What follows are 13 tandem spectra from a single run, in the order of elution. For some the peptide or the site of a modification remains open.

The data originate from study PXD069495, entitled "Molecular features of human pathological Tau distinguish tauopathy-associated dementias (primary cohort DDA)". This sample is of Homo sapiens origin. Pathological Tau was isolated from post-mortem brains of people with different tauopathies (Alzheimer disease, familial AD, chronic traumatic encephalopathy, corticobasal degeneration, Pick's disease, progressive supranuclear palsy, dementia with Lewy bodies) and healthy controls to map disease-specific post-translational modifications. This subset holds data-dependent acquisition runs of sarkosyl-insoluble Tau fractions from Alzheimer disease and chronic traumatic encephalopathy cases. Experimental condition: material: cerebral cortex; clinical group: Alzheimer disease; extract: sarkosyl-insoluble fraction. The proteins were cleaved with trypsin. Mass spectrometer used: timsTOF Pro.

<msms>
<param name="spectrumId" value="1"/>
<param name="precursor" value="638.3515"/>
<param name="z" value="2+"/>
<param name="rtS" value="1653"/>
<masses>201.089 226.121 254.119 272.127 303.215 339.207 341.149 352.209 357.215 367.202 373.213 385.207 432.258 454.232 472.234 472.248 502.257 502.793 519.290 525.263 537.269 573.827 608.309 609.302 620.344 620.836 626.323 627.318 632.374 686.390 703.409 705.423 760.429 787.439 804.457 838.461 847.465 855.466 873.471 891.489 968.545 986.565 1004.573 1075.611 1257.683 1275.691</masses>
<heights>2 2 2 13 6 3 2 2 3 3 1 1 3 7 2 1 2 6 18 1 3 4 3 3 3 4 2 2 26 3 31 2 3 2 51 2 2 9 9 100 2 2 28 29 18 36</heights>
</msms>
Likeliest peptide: EAALSTALSEKR [0.99]
What each peak is: b2 (201.089) | b3 (272.127) | y2 (303.215) | y6²⁺ (352.209) | a4 (357.215) | b4-H2O (367.202) | b4 (385.207) | y3 (432.258) | b5-H2O (454.232) | b5 (472.234) | y4-NH3 (502.257) | y9²⁺ (502.793) | y4 (519.290) | y11²⁺ (573.827) | b7-H2O (626.323) | y5 (632.374) | y6-NH3 (686.390) | y6 (703.409) | y7-NH3 (787.439) | y7 (804.457) | y8-H2O (873.471) | y8 (891.489) | y9-H2O (986.565) | y9 (1004.573) | y10 (1075.611) | parent (1275.691)

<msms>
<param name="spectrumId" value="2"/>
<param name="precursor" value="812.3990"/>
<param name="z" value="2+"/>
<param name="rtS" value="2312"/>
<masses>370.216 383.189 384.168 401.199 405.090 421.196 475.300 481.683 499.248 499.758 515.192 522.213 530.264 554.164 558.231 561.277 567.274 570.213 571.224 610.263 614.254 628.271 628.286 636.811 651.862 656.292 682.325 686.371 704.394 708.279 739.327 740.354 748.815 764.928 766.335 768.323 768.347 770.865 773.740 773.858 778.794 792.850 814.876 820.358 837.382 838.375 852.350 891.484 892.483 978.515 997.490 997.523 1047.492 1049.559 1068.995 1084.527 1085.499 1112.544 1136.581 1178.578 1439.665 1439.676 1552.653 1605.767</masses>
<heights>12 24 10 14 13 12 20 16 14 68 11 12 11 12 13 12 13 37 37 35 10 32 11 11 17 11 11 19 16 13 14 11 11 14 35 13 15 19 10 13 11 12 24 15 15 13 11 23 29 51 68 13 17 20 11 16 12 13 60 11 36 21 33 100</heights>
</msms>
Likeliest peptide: LAC(pam)ESASSTEVSGALK [0.90]
What each peak is: b6-H2O (628.271) | y7-NH3 (686.371) | b8 (820.358) | y9 (891.484) | y10 (978.515) | y11 (1049.559) | y12 (1136.581) | y14 (1439.665)

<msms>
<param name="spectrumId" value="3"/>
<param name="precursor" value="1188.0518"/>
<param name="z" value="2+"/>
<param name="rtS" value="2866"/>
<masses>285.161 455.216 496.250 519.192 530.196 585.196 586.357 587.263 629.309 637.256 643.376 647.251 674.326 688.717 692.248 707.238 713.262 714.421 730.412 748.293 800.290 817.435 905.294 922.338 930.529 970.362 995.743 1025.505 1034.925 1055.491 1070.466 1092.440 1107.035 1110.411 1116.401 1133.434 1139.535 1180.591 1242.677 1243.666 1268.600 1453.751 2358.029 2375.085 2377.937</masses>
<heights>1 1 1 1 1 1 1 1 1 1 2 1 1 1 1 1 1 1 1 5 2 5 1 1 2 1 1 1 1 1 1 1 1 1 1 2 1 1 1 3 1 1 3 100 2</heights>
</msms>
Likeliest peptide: TNC(pam)ETQC(pam)PNPQSLSSGPLTQK [0.90]
What each peak is: b4 (519.192) | y5 (586.357) | y6 (643.376) | y7 (730.412) | b6 (748.293) | y8 (817.435) | b7 (922.338) | y9 (930.529) | b9-NH3 (1116.401) | b9 (1133.434) | y12 (1242.677) | y14 (1453.751) | parent (2375.085)

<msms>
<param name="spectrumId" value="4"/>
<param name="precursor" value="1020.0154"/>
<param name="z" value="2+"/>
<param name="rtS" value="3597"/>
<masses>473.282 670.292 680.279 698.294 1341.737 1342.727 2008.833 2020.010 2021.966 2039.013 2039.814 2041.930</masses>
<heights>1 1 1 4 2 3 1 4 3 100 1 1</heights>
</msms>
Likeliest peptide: GTWESHPETTELVVLQGR [0.60]
What each peak is: y4 (473.282) | a6 (670.292) | b6-H2O (680.279) | b6 (698.294) | y12 (1341.737) | parent (2039.013)

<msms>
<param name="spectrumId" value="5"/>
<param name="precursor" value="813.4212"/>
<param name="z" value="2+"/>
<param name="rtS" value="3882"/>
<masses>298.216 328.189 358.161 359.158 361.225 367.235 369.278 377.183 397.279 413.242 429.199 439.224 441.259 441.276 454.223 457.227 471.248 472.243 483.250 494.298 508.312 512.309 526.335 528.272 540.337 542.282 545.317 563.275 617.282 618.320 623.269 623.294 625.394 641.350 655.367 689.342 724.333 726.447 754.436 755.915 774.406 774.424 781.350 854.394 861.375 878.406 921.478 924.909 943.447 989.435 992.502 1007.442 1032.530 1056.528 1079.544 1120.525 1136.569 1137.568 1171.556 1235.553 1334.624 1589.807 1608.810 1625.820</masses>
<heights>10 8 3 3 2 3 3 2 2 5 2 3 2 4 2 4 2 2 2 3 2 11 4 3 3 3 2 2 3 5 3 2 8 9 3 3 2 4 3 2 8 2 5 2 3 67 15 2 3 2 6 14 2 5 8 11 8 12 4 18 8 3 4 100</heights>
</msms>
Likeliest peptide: TSTSLGSAFGVQLDSR [0.90]
What each peak is: b4-H2O (359.158) | y3 (377.183) | b5-H2O (472.243) | y5 (618.320) | y7 (774.406) | y8 (921.478) | y9 (992.502) | y10 (1079.544) | b12 (1136.569) | parent (1625.820)

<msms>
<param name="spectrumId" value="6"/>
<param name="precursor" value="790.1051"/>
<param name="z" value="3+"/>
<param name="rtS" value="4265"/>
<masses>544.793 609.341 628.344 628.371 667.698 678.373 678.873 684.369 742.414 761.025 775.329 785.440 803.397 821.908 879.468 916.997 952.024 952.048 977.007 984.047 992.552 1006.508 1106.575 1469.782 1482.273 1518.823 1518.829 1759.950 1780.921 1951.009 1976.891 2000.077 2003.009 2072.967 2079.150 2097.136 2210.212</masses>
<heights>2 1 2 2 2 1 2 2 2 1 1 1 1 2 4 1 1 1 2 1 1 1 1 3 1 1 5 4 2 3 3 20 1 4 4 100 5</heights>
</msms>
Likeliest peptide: GTLPPAALEPQTTVIHNPVDGIK [0.90]
What each peak is: y6 (628.371) | y7 (742.414) | y8 (879.468) | y18²⁺ (952.024) | y9 (992.552) | y14 (1518.829) | y19 (2000.077) | y20-H2O (2079.150) | y20 (2097.136) | y21 (2210.212)

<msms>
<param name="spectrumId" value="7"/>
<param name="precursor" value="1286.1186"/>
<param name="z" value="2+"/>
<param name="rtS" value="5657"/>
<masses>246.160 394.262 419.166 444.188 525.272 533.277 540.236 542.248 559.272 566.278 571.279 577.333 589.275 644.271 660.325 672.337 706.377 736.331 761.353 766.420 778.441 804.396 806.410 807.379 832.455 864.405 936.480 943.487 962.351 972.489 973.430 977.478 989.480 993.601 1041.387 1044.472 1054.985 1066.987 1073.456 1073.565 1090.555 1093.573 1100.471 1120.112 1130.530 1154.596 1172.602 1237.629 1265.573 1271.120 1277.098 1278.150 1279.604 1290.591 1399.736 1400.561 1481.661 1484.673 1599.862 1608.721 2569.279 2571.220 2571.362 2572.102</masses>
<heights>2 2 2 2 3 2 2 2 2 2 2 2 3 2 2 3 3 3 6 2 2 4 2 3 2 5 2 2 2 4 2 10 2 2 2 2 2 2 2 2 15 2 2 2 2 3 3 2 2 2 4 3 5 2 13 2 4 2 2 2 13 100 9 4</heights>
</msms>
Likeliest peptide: VADGM(ox)VFGALLPC(pam)EEC(pam)SGQLVFK [0.90]
What each peak is: b6 (589.275) | b7-CH4SO (672.337) | b7 (736.331) | y7 (778.441) | b9 (864.405) | b10 (977.478) | b11 (1090.555) | parent-H2O²⁺ (1277.098) | y12 (1481.661) | parent (2571.220)

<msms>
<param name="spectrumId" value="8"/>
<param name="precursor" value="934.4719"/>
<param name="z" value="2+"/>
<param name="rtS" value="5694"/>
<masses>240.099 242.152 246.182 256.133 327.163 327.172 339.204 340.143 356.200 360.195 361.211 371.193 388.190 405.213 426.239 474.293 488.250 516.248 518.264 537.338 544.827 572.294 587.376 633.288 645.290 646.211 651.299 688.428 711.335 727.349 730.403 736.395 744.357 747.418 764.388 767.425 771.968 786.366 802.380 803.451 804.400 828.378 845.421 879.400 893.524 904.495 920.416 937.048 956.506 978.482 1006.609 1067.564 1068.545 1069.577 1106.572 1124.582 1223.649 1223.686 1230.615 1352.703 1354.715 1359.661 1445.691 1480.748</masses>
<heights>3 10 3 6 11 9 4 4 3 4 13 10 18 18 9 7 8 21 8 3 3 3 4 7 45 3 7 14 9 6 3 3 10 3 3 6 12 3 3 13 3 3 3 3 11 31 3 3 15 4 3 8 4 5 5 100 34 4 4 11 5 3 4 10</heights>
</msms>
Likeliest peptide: (pyro)-QYLQEVGYTDTILDVK [0.99]
What each peak is: int LQ (242.152) | y2 (246.182) | a3 (360.195) | y3 (361.211) | int LQE (371.193) | b3 (388.190) | int YLQ (405.213) | y4 (474.293) | a4 (488.250) | b4 (516.248) | y5 (587.376) | b5 (645.290) | y6 (688.428) | b6 (744.357) | y7 (803.451) | y8 (904.495) | y9 (1067.564) | y10-H2O (1106.572) | y10 (1124.582) | y11 (1223.649) | y12 (1352.703) | y13 (1480.748)

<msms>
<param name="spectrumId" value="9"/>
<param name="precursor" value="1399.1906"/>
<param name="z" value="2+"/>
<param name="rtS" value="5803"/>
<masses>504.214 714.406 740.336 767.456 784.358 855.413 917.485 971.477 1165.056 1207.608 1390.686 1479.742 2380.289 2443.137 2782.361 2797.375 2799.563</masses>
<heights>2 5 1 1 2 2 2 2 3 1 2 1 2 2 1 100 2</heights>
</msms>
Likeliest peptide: LAGINPC(pam)TETFTGTLQYMAPEIIDK [0.60]
What each peak is: y6 (714.406) | y15-NH3²⁺ (855.413) | y20²⁺ (1165.056) | y10 (1207.608) | parent-NH3²⁺ (1390.686) | y21 (2443.137) | parent (2797.375)

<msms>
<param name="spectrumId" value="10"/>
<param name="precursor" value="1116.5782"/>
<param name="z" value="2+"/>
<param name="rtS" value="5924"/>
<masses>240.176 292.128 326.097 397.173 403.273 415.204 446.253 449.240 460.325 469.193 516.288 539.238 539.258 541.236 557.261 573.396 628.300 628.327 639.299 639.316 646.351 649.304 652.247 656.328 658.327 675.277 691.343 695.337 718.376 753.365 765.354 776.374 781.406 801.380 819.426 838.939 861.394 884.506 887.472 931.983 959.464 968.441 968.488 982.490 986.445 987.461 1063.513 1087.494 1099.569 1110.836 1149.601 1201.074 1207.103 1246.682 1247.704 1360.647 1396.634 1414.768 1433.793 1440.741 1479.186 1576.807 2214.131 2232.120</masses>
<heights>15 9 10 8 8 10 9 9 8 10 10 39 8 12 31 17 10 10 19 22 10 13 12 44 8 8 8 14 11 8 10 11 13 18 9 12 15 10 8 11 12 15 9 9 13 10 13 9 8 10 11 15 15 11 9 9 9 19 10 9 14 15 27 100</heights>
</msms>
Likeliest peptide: ELENAVGSWTDDLTQLSLLK [0.90]
What each peak is: b4-NH3 (469.193) | b5-H2O (539.238) | b5 (557.261) | y5 (573.396) | a6 (628.327) | b6-NH3 (639.299) | b6 (656.328) | b7-H2O (695.337) | b9-H2O (968.441) | b9 (986.445) | b10 (1087.494) | y11 (1246.682) | y12-H2O (1414.768) | y14 (1576.807) | parent (2232.120)

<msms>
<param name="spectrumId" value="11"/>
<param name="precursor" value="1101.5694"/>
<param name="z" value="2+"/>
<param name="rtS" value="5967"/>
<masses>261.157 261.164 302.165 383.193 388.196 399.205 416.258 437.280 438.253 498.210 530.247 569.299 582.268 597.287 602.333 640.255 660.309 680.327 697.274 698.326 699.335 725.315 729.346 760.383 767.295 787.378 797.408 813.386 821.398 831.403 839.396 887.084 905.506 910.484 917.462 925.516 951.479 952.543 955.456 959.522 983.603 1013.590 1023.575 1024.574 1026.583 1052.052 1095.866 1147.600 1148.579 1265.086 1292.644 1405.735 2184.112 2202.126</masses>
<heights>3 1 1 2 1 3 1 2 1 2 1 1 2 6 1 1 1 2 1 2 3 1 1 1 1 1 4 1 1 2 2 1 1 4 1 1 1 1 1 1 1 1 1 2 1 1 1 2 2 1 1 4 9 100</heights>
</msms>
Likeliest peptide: VPEGDVTVILNNLLEGYDNK [0.99]
What each peak is: y2 (261.157) | b4 (383.193) | b5 (498.210) | b6 (597.287) | b7-H2O (680.327) | b7 (698.326) | y6 (725.315) | b8 (797.408) | b9 (910.484) | y8 (951.479) | b10 (1023.575) | y19²⁺ (1052.052) | y11 (1292.644) | y12 (1405.735) | parent (2202.126)

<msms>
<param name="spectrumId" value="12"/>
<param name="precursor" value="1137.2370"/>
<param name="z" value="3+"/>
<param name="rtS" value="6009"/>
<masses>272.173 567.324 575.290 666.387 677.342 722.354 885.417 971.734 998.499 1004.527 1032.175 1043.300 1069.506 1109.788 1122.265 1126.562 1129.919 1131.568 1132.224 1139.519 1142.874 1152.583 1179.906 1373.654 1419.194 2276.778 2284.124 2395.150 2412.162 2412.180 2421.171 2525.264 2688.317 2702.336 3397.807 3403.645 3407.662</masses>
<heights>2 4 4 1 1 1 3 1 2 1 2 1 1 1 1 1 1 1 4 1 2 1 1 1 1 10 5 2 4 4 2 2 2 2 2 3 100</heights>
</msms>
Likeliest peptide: LGFQEFYIQGGDWGSLIC(pam)TNMAQLVPSHVK [0.60]
What each peak is: y5 (567.324) | b5 (575.290) | y6 (666.387) | b6 (722.354) | b7 (885.417) | b8 (998.499) | b9 (1126.562) | parent-NH3³⁺ (1131.568) | y21 (2284.124) | y22-NH3 (2395.150) | y22 (2412.180) | y23 (2525.264) | y24 (2688.317)

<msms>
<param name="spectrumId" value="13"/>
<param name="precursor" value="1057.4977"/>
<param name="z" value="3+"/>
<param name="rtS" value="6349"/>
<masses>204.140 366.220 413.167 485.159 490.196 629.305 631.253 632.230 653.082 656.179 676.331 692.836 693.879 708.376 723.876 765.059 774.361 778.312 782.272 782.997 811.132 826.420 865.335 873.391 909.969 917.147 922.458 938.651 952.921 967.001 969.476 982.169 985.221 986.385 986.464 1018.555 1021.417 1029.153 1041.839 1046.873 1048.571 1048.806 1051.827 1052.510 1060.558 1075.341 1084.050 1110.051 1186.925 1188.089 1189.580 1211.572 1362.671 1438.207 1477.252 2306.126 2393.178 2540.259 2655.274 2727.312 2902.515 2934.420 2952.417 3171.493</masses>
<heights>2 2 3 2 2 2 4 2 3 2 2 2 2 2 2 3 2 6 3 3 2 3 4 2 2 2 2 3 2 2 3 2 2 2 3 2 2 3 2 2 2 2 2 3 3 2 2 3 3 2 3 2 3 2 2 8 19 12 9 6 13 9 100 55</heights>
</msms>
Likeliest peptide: SMPEADFSSWTPLEFLVETFHDWITGK [0.60]
What each peak is: int PEAD (413.167) | b7 (778.312) | b8 (865.335) | y8-NH3 (986.464) | parent-NH3³⁺ (1051.827) | y18²⁺ (1110.051) | y20-H2O²⁺ (1188.089) | y19 (2306.126) | y20 (2393.178) | y21 (2540.259) | y22 (2655.274) | y25-H2O (2934.420) | y25 (2952.417)